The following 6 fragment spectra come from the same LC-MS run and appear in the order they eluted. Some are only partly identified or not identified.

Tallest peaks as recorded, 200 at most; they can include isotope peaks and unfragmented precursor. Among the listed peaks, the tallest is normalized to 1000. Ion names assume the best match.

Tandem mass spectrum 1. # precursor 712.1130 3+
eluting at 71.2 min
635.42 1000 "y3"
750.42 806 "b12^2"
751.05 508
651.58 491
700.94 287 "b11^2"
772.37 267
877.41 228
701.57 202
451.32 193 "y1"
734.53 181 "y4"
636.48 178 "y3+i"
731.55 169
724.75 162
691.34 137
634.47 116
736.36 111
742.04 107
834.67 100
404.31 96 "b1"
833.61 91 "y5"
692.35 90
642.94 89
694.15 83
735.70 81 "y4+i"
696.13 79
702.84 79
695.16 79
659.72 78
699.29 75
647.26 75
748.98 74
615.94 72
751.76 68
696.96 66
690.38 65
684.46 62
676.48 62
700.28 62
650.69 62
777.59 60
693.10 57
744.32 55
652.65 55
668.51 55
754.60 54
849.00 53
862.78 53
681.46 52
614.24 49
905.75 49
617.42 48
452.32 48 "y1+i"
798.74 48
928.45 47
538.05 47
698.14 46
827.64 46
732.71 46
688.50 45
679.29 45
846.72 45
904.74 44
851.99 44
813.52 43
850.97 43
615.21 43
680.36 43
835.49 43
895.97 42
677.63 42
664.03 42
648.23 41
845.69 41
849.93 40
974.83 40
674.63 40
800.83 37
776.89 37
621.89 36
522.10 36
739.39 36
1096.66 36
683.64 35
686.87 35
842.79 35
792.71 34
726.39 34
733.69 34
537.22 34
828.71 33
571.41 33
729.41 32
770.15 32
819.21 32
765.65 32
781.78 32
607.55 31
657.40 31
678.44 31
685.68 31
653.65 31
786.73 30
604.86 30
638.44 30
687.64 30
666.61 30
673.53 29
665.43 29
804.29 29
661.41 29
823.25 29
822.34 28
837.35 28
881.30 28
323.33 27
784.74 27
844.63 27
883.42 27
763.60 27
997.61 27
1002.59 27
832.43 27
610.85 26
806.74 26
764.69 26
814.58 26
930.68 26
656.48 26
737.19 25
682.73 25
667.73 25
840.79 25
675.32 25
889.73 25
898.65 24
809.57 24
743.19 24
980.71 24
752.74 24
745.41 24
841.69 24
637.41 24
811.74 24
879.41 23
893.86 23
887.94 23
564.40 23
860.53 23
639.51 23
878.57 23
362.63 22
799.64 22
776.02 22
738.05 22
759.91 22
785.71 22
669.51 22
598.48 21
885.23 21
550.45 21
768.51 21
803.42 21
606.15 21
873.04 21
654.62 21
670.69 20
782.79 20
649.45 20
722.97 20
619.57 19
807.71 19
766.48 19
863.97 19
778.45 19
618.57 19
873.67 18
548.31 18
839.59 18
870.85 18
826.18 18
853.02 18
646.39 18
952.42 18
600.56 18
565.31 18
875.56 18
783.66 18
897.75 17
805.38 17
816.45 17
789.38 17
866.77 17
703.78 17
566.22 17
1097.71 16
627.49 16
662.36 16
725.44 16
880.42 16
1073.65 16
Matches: {"[+304.2071]-VPPPPPIARAVVPSK[+304.2071] at M+1": "high"}

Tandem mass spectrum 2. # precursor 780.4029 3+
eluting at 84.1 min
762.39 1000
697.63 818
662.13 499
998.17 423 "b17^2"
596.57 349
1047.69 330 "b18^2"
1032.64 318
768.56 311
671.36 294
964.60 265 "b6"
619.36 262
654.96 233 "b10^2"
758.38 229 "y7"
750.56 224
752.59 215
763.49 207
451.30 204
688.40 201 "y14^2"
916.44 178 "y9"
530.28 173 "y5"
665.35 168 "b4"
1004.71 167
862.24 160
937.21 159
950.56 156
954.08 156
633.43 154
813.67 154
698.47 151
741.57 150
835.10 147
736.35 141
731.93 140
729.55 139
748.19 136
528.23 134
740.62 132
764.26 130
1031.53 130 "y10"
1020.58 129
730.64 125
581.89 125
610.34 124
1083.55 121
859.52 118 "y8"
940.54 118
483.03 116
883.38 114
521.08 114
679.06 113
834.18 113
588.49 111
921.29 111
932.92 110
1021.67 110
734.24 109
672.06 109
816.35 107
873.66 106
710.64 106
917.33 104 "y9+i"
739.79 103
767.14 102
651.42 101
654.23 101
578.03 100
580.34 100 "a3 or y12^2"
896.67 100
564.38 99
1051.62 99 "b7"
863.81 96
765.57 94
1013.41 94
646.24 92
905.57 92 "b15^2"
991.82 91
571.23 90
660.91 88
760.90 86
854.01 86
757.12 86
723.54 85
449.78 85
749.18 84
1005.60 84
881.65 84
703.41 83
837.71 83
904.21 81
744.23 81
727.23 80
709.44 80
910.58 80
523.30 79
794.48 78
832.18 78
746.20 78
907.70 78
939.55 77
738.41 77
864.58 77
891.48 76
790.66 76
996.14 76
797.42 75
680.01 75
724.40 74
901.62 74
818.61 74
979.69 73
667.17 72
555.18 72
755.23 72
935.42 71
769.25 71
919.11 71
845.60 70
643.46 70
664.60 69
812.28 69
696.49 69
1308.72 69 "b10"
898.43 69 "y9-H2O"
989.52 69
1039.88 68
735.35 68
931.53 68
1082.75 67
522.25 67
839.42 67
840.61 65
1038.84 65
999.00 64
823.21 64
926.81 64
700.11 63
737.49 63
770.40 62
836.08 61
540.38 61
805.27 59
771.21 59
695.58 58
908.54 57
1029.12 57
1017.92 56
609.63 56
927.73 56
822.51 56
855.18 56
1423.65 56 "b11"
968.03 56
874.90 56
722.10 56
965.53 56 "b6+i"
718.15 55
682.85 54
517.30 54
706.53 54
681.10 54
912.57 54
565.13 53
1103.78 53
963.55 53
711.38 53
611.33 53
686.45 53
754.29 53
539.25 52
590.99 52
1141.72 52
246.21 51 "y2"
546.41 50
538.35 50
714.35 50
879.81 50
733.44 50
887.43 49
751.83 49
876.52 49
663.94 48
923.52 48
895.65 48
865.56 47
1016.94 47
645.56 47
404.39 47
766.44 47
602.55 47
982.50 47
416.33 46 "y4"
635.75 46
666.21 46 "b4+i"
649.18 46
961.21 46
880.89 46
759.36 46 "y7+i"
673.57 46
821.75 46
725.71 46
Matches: {"[+304.2071]-GVFGIWSEGADGTDINAVAR": "high"}

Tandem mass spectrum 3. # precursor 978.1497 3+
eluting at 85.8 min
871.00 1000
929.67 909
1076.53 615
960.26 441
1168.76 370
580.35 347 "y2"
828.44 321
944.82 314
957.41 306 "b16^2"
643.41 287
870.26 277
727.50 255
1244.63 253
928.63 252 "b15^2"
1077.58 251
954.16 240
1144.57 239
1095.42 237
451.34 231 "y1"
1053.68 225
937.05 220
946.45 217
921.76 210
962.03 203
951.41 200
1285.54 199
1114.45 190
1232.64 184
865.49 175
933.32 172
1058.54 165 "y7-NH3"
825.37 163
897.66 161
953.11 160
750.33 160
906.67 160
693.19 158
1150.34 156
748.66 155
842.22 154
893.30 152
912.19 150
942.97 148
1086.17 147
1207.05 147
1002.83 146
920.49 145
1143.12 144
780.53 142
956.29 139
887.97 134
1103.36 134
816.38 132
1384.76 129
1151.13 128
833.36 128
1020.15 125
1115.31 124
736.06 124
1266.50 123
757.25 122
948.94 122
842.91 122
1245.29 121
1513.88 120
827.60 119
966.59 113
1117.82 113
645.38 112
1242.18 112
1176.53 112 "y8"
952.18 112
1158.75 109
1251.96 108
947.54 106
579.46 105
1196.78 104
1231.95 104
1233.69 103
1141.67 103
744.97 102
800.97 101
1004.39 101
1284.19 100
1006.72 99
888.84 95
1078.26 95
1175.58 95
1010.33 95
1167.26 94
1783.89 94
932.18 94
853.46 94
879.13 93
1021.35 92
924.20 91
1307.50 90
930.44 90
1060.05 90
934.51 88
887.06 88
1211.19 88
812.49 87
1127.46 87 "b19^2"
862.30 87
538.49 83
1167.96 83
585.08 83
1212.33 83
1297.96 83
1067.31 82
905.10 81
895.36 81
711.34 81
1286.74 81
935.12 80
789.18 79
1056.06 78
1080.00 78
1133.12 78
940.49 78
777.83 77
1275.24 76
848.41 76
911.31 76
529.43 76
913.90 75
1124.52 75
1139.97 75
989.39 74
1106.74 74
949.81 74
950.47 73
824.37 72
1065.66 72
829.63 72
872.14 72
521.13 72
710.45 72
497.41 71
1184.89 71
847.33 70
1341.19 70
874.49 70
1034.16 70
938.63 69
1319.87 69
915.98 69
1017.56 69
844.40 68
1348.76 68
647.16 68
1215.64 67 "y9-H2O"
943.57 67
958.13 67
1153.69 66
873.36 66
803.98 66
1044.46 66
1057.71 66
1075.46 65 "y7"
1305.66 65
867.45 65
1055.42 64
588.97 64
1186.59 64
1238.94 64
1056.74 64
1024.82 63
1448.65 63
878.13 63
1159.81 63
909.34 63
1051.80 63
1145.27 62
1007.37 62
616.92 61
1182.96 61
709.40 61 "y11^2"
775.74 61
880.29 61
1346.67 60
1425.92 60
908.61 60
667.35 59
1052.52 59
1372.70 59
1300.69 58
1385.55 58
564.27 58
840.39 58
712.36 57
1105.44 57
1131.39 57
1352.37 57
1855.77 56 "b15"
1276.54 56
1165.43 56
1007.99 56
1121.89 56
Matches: {"[+304.2071]-VDPTYGLESSC[+57.0215]IAGTGPDEPEK[+304.2071] at M+2": "very low"}

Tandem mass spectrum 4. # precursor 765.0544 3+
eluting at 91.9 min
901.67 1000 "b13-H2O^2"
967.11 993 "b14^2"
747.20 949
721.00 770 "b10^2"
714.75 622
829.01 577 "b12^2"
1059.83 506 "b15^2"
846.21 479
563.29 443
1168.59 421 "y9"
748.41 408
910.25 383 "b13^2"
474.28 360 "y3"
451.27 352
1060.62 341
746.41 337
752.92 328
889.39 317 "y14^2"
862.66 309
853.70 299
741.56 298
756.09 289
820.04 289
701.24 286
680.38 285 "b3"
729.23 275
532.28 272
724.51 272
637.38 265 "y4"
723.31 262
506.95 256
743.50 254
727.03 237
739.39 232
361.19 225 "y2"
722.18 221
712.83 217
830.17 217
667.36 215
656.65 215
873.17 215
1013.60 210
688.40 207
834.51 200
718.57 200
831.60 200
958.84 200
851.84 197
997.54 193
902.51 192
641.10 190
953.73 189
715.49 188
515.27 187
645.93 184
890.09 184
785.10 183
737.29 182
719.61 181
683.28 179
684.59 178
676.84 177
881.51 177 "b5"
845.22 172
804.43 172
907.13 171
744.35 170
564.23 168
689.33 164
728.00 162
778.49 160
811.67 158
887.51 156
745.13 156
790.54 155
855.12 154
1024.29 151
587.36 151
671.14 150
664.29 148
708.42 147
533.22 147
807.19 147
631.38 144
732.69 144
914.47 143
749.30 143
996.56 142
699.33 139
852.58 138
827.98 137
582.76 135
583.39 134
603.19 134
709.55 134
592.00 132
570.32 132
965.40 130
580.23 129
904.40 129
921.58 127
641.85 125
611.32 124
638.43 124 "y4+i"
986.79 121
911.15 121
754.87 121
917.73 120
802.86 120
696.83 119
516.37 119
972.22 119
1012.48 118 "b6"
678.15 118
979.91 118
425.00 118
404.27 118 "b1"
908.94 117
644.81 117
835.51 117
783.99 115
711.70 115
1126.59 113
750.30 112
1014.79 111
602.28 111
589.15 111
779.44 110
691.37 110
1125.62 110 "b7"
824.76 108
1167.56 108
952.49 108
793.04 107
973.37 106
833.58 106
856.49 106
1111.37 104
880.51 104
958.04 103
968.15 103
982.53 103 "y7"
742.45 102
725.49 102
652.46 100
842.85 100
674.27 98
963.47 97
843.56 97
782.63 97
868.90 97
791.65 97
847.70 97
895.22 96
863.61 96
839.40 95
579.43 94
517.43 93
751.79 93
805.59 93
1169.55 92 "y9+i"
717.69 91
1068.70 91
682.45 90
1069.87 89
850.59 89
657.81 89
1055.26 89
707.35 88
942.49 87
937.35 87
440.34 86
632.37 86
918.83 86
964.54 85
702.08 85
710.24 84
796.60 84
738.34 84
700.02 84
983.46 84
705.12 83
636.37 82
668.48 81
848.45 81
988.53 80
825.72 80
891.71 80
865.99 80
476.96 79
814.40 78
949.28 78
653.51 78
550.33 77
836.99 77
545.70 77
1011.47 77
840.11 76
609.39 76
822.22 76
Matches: {"[+304.2071]-VLYSNMLGEEN[+0.9840]TYLWR": "moderate"}

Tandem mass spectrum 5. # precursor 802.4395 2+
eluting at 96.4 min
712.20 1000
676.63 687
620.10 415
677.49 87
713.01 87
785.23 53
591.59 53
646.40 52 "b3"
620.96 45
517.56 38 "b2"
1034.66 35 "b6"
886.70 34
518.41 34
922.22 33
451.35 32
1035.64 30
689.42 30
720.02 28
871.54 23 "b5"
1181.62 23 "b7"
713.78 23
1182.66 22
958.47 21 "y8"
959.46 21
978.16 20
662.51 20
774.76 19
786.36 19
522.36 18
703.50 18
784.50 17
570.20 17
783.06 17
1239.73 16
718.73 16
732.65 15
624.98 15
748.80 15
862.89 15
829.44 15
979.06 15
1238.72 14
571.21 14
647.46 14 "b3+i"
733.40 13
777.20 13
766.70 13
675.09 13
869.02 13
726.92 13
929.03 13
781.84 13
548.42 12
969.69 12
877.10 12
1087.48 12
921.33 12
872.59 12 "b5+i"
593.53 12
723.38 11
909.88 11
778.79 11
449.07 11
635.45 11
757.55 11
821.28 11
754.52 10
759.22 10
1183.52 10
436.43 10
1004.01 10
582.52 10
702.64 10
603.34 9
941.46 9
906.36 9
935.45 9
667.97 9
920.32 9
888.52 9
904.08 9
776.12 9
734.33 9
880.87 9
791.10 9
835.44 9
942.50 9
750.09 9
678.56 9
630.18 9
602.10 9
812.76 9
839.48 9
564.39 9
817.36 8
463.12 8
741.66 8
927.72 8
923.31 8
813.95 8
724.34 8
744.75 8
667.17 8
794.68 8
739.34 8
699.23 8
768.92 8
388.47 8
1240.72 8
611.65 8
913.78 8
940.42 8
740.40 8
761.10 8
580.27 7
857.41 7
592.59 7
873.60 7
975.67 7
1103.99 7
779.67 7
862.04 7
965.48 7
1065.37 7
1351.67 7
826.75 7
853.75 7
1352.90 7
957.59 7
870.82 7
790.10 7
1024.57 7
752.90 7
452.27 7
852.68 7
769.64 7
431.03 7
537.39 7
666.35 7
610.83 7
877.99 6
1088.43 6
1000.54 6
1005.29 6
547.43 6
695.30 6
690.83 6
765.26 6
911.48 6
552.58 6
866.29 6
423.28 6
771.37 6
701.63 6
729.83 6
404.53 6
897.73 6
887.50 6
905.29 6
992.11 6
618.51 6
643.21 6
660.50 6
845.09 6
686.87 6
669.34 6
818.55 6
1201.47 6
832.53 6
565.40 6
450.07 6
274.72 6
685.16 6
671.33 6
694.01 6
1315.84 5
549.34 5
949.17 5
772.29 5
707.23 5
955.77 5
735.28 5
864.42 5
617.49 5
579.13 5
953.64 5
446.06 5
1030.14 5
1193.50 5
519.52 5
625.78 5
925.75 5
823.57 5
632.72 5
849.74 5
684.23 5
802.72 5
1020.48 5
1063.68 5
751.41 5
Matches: {"[+304.2071]-VIEPQYFGLAY": "moderate"}

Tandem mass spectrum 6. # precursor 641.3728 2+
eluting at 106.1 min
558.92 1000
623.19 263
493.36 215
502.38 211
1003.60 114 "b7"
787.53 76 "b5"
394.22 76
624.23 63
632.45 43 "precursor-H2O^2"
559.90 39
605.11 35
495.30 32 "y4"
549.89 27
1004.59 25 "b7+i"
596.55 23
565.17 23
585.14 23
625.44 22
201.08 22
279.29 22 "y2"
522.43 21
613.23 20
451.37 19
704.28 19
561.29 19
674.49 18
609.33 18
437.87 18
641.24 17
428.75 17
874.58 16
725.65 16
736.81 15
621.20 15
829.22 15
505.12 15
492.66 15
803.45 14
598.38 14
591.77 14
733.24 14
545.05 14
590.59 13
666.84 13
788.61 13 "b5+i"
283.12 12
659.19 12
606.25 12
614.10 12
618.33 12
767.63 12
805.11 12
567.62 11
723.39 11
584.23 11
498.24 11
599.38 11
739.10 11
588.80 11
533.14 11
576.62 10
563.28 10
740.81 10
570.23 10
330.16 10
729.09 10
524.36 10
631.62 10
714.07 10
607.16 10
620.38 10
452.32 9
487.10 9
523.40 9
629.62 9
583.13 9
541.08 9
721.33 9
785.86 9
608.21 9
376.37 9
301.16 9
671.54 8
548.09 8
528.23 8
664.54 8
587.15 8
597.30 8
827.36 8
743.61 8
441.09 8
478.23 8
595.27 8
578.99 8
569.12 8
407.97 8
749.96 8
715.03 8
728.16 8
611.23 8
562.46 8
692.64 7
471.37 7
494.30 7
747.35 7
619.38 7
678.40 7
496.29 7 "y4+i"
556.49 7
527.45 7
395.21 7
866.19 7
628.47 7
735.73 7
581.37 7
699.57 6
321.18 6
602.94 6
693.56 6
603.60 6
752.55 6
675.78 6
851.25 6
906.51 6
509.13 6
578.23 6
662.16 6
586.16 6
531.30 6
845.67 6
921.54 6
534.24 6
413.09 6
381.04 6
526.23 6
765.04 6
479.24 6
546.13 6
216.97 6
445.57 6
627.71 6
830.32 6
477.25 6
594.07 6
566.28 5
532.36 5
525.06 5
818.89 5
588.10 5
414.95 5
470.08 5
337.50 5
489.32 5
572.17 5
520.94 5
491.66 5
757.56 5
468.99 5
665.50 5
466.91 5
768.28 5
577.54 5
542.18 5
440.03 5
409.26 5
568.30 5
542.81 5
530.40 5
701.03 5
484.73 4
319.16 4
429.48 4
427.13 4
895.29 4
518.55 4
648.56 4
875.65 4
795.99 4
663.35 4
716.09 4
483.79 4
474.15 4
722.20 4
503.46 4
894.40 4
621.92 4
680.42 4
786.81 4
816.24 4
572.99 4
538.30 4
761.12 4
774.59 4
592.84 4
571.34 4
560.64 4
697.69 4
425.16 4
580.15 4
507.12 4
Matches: {"[+304.2071]-AGQLLSELF": "low", "[+304.2071]-AGQLISELF": "low"}

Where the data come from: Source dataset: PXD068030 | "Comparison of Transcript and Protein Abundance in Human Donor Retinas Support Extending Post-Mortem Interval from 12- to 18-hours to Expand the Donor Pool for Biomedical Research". The sample originates from Homo sapiens. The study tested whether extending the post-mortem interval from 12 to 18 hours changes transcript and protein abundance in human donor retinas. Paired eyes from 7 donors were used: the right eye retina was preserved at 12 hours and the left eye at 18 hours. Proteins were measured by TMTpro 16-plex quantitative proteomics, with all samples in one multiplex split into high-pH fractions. Digestion of the proteins employed trypsin. Precursors were fragmented using CID; instrument: Orbitrap Eclipse. Fragment tolerance: 0.5 m/z.